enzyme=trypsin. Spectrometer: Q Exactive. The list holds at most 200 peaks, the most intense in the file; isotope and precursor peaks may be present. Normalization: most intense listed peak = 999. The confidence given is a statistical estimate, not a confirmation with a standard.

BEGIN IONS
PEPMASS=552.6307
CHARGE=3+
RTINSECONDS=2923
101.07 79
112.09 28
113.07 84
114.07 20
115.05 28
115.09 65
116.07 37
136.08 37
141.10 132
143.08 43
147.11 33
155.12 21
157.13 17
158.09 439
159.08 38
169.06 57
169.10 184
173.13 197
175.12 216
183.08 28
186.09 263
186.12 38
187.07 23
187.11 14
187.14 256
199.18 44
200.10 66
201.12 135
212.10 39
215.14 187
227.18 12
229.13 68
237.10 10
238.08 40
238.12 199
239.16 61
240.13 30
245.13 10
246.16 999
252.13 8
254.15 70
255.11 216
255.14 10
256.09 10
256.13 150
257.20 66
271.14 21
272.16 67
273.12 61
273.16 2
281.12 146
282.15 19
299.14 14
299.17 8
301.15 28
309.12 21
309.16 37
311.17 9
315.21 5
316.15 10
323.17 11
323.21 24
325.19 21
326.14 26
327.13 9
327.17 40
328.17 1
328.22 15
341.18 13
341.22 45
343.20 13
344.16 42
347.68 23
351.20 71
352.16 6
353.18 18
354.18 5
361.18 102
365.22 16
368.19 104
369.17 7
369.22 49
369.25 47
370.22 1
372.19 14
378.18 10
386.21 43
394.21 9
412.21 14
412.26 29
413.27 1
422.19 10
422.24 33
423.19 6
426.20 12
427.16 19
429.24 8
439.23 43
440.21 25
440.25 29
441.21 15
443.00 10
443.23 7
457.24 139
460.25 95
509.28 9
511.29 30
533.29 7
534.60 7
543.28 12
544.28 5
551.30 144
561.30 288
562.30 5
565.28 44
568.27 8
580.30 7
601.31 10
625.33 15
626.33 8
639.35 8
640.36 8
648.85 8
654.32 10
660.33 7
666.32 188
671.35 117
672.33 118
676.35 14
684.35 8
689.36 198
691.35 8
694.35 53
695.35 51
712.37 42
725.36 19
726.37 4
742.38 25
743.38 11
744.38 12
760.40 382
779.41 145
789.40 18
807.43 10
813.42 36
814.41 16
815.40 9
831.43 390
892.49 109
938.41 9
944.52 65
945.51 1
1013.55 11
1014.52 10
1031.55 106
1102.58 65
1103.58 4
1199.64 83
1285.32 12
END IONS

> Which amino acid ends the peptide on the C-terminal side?
R = arginine.

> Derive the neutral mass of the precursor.
1654.870 Da. Working: subtract the proton mass 1.00728 from the m/z, then multiply by 3.

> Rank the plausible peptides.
{"NASLAPASLAAQTVDAR": "very high"}

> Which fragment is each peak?
y1 (175.12) | y2 (246.16) | y3 (361.18) | y4 (460.25) | y5 (561.30) | y6 (689.36) | y7 (760.40) | y8 (831.43) | y9 (944.52) | y10 (1031.55) | y12 (1199.64) | b2 (186.09) | b3 (273.12) | b4 (386.21) | b5 (457.24) | b7 (625.33) | b8 (712.37) | y2-NH3 (229.13) | y3-NH3 (344.16) | y4-NH3 (443.23) | y6-H2O (671.35) | y6-NH3 (672.33) | y7-H2O (742.38) | y7-NH3(2+) (372.19) | y8-H2O (813.42) | y8-NH3 (814.41) | y10-NH3 (1014.52) | b2-NH3 (169.06) | b3-H2O (255.11) | b3-NH3 (256.09) | b4-H2O (368.19) | b5-H2O (439.23) | b8-H2O (694.35) | a2 (158.09) | a3 (245.13) | a5 (429.24) | int(AA-CO) (115.09) | int(AP-CO) (141.10) | int(AA) (143.08) | int(AS) (159.08) | int(AP) (169.10) | int(SL-CO) (173.13) | int(DA) (187.07) | int(AQ) (200.10) | int(SL) (201.12) | int(PAS-H2O) (238.12) | int(APA) (240.13) | int(ASL-H2O) (254.15) | int(PAS) (256.13) | int(AAQ) (271.14) | int(ASL) (272.16) | int(AQT) (301.15) | int(TVD) (316.15) | int(APAS) (327.17) | int(ASLA) (343.20) | int(PASLA) (440.25) | int(PASLAA) (511.29) | Imm-Q (101.07) | Imm-R-NH3 (112.09) | y5+i (562.30) | b7+i (626.33) | y7-H2O+i (743.38) | y9+i (945.51)